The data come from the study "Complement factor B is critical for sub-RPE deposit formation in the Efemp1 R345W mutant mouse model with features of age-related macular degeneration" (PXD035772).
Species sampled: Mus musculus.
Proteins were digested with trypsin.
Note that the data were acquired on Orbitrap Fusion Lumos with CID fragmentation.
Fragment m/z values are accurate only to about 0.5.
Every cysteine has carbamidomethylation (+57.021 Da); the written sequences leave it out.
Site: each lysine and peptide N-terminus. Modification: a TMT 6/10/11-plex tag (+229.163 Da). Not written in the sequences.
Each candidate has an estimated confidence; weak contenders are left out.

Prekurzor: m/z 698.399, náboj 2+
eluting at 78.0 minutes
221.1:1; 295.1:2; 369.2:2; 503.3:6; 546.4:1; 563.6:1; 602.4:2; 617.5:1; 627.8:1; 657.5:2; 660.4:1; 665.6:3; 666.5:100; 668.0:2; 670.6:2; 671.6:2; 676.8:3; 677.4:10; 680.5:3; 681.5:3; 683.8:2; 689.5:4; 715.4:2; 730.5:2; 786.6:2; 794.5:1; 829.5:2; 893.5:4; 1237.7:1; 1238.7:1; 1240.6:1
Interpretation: SADVLAM[Oxidation]SK
Confidence: 80%
Neutral mass: 1394.783 Da
Peaks accounted for:
- 893.5: y6
- 503.3: b3
- 602.4: b4
- 715.4: b5
- 689.5: p-H2O²⁺